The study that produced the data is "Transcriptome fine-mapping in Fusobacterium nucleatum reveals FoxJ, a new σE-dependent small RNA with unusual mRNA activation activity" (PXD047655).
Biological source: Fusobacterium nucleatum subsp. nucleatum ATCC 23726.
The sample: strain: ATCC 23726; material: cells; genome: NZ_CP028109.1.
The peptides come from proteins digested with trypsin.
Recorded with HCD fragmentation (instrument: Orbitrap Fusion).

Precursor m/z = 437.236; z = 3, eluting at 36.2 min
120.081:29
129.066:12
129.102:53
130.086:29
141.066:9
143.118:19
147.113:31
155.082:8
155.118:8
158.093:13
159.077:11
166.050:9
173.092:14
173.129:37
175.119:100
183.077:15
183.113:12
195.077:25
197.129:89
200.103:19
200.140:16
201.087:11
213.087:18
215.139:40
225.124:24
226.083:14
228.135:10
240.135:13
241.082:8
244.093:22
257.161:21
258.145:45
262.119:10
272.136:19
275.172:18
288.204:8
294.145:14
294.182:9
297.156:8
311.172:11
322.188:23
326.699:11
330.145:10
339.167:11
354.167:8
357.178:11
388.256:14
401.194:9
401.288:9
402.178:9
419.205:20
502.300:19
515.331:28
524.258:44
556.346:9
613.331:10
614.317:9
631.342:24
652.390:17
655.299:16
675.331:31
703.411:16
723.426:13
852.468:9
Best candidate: KAEEEAHNLIR
Conf.: firm
Formula: C55H92N18O19 | Calculated mass: 1308.6786 Da | Explained intensity: 20% | Measured neutral mass: 1308.686 Da | Residues whose order the peaks leave open: K1-A2
Explained peaks:
175.12,y1
288.20,y2
401.29,y3
515.33,y4
652.39,y5
326.70,y5 2+
723.43,y6
852.47,y7
200.14,b2
158.09,y1-NH3
183.11,b2-NH3
311.17,b3-H2O